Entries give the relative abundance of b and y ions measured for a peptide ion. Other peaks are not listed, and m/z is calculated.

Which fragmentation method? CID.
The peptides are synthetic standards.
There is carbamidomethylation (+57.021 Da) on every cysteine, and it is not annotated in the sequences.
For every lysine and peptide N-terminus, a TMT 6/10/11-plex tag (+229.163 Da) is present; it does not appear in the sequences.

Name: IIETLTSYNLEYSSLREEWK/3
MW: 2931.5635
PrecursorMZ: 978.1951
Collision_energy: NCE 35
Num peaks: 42
343.254 19 b1
376.276 12 y1
456.338 14 b2
488.774 3 y5(2+)
545.316 2 y6(2+)
562.355 24 y2
585.381 21 b3
588.832 5 y7(2+)
632.348 4 y8(2+)
686.429 18 b4
691.398 9 y3
713.880 35 y9(2+)
778.401 7 y10(2+)
799.513 17 b5
820.440 14 y4
834.943 3 y11(2+)
891.965 10 y12(2+)
900.560 13 b6
987.592 6 b7
1017.013 20 y14(2+)
1057.073 9 b16(2+)
1067.536 33 y15(2+)
1089.625 2 y6
1121.594 7 b17(2+)
1124.078 22 y16(2+)
1150.656 1 b8
1174.602 52 y17(2+)
1176.657 6 y7
1186.115 30 b18(2+)
1239.124 45 y18(2+)
1263.689 6 y8
1264.699 12 b9
1279.155 11 b19(2+)
1295.666 100 y19(2+)
1377.783 4 b10
1426.753 8 y9
1506.825 9 b11
1555.795 4 y10
1668.879 3 y11
1669.889 3 b12
1782.922 2 y12
1945.986 1 y13

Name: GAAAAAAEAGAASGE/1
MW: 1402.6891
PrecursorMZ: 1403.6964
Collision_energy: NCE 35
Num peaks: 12
429.266 13 b3
500.303 30 b4
571.340 51 b5
642.377 63 b6
713.414 54 b7
842.457 100 b8
913.494 75 b9
970.516 73 b10
1041.553 95 b11
1112.590 87 b12
1199.622 44 b13
1256.643 10 b14

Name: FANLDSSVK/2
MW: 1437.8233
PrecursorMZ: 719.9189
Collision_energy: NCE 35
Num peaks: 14
376.276 27 y1
377.239 20 b1
448.276 15 b2
475.344 8 y2
562.376 26 y3
649.408 99 y4
675.403 16 b4
764.435 23 y5
790.430 100 b5
877.462 17 b6
964.494 8 b7
991.562 19 y7
1062.599 24 y8
1063.562 23 b8

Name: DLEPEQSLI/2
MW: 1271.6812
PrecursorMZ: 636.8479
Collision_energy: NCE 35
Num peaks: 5
587.324 100 b3
686.372 80 y6
813.419 10 b5
941.478 20 b6
1028.510 30 b7

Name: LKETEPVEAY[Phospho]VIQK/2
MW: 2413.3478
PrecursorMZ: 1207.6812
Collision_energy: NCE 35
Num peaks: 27
376.276 5 y1
504.334 4 y2
617.418 5 y3
692.908 1 b8(2+)
700.512 5 b2
716.487 2 y4
829.555 7 b3
849.941 2 b10(2+)
899.476 1 b11(2+)
930.602 5 b4
956.018 1 b12(2+)
959.516 2 y5
1020.047 1 b13(2+)
1030.554 6 y6
1036.558 5 y13(2+)
1059.645 24 b5
1156.698 2 b6
1159.596 100 y7
1255.766 5 b7
1258.665 2 y8
1355.717 20 y9
1384.809 6 b8
1455.846 2 b9
1585.808 4 y11
1698.876 2 b10
1797.944 2 b11
1911.028 3 b12

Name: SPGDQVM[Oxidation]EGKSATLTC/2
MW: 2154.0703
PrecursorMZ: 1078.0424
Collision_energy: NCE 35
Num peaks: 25
317.202 11 b1
586.303 100 b4
598.313 6 y9(2+)
714.362 17 b5
752.398 22 b10(2+)
785.394 56 y12(2+)
795.914 17 b11(2+)
813.430 22 b6
831.432 11 b12(2+)
842.908 6 y13(2+)
871.419 6 y14(2+)
881.956 33 b13(2+)
919.945 44 y15(2+)
938.498 44 b14(2+)
960.466 17 b7
989.022 83 b15(2+)
1009.555 17 y7
1066.576 22 y8
1089.508 6 b8
1195.619 11 y9
1342.654 6 y10
1441.723 6 y11
1503.788 6 b10
1569.781 33 y12
1838.883 17 y15

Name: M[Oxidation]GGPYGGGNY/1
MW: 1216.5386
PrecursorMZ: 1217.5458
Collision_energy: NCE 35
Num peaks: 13
377.206 8 b1
434.227 4 b2
467.188 2 y5
491.249 11 b3
588.301 1 b4
727.305 22 y7
751.365 33 b5
784.326 15 y8
808.386 19 b6
841.348 35 y9
865.408 19 b7
922.429 15 b8
1036.472 100 b9

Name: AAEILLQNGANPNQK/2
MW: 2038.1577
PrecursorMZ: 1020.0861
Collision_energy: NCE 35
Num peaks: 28
301.207 4 b1
372.244 8 b2
376.276 11 y1
501.287 50 b3
504.334 8 y2
614.371 51 b4
618.377 4 y3
715.430 100 y4
727.455 77 b5
829.473 34 y5
840.539 56 b6
900.510 11 y6
957.531 41 y7
968.598 48 b7
1071.574 47 y8
1082.641 26 b8
1139.662 12 b9
1199.633 32 y9
1210.699 26 b10
1312.717 36 y10
1324.742 53 b11
1421.795 2 b12
1425.801 23 y11
1535.838 3 b13
1538.885 9 y12
1663.896 5 b14
1667.928 3 y13
1738.965 3 y14

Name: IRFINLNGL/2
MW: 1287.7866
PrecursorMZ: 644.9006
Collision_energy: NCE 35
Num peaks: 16
303.166 3 y3
343.254 12 b1
380.258 3 b4(2+)
437.279 14 b5(2+)
473.777 3 y8(2+)
493.821 17 b6(2+)
499.355 6 b2
530.293 5 y5
550.843 71 b7(2+)
579.353 100 b8(2+)
759.508 10 b4
873.551 14 b5
946.547 7 y8
986.635 16 b6
1100.678 6 b7
1157.699 2 b8

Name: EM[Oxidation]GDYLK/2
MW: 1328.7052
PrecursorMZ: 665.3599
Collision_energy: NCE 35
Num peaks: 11
359.213 25 b1
376.276 30 y1
489.360 10 y2
506.248 5 b2
652.423 100 y3
678.297 55 b4
767.450 5 y4
824.472 15 y5
841.360 5 b5
954.444 15 b6
971.507 10 y6

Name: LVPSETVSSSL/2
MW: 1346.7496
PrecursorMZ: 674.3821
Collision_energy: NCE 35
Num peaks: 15
219.134 9 y2
306.166 7 y3
343.254 12 b1
393.198 35 y4
442.323 84 b2
492.266 9 y5
593.314 14 y6
626.407 2 b4
755.450 19 b5
856.498 21 b6
906.441 70 y9
955.566 100 b7
1005.510 7 y10
1042.598 30 b8
1129.630 14 b9

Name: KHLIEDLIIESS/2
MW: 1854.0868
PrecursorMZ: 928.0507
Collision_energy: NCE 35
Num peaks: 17
587.428 5 b1
597.866 100 b6(2+)
654.408 73 b7(2+)
661.377 1 y6
710.950 83 b8(2+)
724.487 4 b2
767.492 42 b9(2+)
832.013 47 b10(2+)
837.571 4 b3
875.529 36 b11(2+)
905.446 1 y8
950.655 5 b4
1079.698 4 b5
1194.725 8 b6
1268.673 1 y11
1307.809 4 b7
1420.893 4 b8

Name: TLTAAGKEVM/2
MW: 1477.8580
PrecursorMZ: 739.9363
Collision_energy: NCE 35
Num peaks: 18
331.218 14 b1
444.302 18 b2
518.289 1 y8(2+)
545.350 21 b3
551.355 24 b7(2+)
574.831 1 y9(2+)
615.877 97 b8(2+)
616.387 45 b4
665.411 100 b9(2+)
687.424 22 b5
744.445 2 b6
792.449 29 y5
863.486 30 y6
934.523 28 y7
1035.571 37 y8
1101.703 1 b7
1148.655 22 y9
1230.746 1 b8